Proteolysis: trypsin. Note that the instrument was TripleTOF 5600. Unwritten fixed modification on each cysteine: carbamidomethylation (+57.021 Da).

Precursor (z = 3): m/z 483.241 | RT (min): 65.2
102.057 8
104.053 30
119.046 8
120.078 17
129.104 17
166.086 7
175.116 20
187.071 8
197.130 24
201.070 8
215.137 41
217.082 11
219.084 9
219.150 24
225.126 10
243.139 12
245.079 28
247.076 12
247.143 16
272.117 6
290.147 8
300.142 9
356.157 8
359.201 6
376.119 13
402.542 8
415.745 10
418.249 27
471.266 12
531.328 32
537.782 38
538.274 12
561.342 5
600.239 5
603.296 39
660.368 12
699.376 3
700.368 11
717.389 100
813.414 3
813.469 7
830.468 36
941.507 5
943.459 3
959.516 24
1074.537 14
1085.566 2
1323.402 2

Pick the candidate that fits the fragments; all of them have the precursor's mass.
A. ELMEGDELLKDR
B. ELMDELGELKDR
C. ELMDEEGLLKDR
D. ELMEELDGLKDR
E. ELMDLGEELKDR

B. Match counts for b and y ions: 7 for A, 13 for B, 10 for C, 7 for D and 9 for E.

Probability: 99%
Fragment matches: y1 = 175.116; y2 = 290.147; y3 = 418.249; y4 = 531.328; y5 = 660.368; y6 = 717.389; y6 2+ = 359.201; y7 = 830.468; y7 2+ = 415.745; y8 = 959.516; y9 = 1074.537; y9 2+ = 537.782; y10 2+ = 603.296; y6-H2O = 699.376; y6-NH3 = 700.368; y8-H2O = 941.507; b2-H2O = 225.126; b3-H2O = 356.157; b5-H2O = 600.239; a1 = 102.057; a2 = 215.137; internal-GE = 187.071; internal-DE-CO = 217.082; internal-DE = 245.079; internal-MD = 247.076; internal-MDE = 376.119; imm(M) = 104.053